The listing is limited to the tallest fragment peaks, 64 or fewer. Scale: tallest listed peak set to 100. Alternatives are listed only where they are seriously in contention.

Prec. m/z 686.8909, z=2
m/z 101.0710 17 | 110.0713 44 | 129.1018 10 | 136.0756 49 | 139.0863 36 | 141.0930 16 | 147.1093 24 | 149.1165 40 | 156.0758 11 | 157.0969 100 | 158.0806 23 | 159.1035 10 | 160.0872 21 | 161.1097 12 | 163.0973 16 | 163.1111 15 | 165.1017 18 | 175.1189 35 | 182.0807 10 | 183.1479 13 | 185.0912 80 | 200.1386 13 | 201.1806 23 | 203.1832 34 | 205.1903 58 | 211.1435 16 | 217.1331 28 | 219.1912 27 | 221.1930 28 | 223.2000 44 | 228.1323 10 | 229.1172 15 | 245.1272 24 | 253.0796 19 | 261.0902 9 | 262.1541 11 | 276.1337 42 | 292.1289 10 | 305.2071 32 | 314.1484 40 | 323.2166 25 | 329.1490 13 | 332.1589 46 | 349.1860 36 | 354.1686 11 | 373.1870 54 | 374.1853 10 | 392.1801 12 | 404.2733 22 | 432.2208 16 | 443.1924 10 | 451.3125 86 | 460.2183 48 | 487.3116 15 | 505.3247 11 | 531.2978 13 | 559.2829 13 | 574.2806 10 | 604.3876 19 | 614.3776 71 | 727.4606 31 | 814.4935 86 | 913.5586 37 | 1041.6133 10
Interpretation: SPFQVSLYK(+304.21)
Probability correct: 99%
Not ruled out: none in contention
PTMs: an iTRAQ 8-plex tag on K9; Precursor error: -2.4 ppm; Explained intensity: 44%; Bonds covered: 7 of 8; From protein: MAM and LDL-receptor class A domain-containing protein 1 (C7M84_003985, A0A3R7P772); Residues: 1126-1134; Organism: Penaeus vannamei; Neutral mass: 1371.767 Da
Annotated peaks:
m/z 101.0710 17 immonium Q | 110.0713 44 unknown | 129.1018 10 unknown | 136.0756 49 immonium Y | 139.0863 36 unknown | 141.0930 16 unknown | 147.1093 24 unknown | 149.1165 40 unknown | 156.0758 11 unknown | 157.0969 100 a2 | 158.0806 23 unknown | 159.1035 10 unknown | 160.0872 21 unknown | 161.1097 12 unknown | 163.0973 16 unknown | 163.1111 15 unknown | 165.1017 18 unknown | 175.1189 35 unknown | 182.0807 10 unknown | 183.1479 13 unknown | 185.0912 80 b2 | 200.1386 13 unknown | 201.1806 23 unknown | 203.1832 34 unknown | 205.1903 58 unknown | 211.1435 16 unknown | 217.1331 28 unknown | 219.1912 27 unknown | 221.1930 28 unknown | 223.2000 44 unknown | 228.1323 10 unknown | 229.1172 15 unknown | 245.1272 24 unknown | 253.0796 19 unknown | 261.0902 9 unknown | 262.1541 11 unknown | 276.1337 42 unknown | 292.1289 10 unknown | 305.2071 32 unknown | 314.1484 40 b3-H2O | 323.2166 25 unknown | 329.1490 13 unknown | 332.1589 46 b3 | 349.1860 36 unknown | 354.1686 11 unknown | 373.1870 54 internal-PFQ | 374.1853 10 unknown | 392.1801 12 unknown | 404.2733 22 unknown | 432.2208 16 a4 | 443.1924 10 b4-NH3 | 451.3125 86 y1 | 460.2183 48 b4 | 487.3116 15 unknown | 505.3247 11 unknown | 531.2978 13 unknown | 559.2829 13 b5 | 574.2806 10 unknown | 604.3876 19 unknown | 614.3776 71 y2 | 727.4606 31 y3 | 814.4935 86 y4 | 913.5586 37 y5 | 1041.6133 10 y6

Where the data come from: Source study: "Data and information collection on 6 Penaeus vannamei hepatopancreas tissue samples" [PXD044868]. Sample source (organism): Penaeus vannamei. Experimental condition: material: hepatopancreas; treatment: white spot syndrome virus infection; time: 12 h post infection. Proteolysis was carried out with trypsin. MS used: Q Exactive HF.